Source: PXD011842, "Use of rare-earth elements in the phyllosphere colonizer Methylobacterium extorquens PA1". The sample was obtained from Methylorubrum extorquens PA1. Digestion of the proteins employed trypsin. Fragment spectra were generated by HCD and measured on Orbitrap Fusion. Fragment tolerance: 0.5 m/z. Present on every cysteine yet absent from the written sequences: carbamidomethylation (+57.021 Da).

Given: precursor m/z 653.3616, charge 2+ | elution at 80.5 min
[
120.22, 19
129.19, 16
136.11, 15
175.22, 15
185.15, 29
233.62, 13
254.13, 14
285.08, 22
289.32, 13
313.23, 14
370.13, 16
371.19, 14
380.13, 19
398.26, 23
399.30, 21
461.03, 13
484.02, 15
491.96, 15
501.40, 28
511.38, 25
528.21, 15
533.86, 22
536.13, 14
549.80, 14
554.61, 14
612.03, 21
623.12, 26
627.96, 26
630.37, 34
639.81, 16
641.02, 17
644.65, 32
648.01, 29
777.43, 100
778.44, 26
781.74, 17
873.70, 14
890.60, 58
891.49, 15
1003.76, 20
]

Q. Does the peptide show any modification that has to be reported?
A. Nope.

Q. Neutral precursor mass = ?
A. Neutral mass = 2 × (m/z − 1.00728) = 1304.709 Da.

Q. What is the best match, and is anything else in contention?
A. GSGTLLFEVLNR, probability 0.99

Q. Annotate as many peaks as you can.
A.
120.22 → immonium F
175.22 → y1
285.08 → b4-H2O
289.32 → y2
398.26 → b5-H2O
501.40 → y4
511.38 → b6-H2O
630.37 → y5
644.65 → prec-H2O^2+
777.43 → y6
778.44 → y6 M+1
890.60 → y7
891.49 → y7 M+1
1003.76 → y8

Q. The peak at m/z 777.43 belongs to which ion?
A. The signal at m/z 777.43 is annotated y6: the last 6 residues (FEVLNR), charge 1+.

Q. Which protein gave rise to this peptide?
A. Alpha/beta hydrolase domain-containing protein (BK022_10605, A0A1S1P5Z6), residues 99 to 110 (shared; other genes: 2).